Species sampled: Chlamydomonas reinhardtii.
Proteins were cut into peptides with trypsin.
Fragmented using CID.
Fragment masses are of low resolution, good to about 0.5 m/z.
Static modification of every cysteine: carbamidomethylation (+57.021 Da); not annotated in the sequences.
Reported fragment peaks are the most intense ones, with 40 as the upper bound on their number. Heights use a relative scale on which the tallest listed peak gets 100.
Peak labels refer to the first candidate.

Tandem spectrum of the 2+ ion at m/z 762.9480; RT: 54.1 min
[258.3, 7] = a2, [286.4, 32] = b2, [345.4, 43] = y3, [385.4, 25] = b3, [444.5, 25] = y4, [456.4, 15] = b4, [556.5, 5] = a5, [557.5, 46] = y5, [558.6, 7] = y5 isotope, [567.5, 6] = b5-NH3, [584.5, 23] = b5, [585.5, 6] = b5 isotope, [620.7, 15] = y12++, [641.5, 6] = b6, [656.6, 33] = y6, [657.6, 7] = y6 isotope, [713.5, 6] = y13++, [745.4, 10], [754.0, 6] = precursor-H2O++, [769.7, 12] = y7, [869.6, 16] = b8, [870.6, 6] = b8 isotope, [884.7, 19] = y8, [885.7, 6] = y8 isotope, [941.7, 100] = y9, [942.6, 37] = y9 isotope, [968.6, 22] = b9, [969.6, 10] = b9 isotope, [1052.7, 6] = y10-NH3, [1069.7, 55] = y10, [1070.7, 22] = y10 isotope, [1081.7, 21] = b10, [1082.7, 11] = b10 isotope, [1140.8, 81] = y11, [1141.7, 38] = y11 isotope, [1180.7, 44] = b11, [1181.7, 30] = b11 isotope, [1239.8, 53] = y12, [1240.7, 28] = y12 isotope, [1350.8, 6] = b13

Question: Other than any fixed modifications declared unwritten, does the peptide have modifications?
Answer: No.

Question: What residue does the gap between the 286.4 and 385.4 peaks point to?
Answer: The gap comes to 99.0. The residue that fits is valine (V), residue mass 99.1.

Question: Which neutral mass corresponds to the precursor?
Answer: The expression (m/z − 1.00728) × 2 evaluates to 1523.881 Da.

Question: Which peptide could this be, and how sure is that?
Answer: VWVAQGDIVLVGLR
Certainty: 99%

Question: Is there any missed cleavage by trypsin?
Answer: Zero.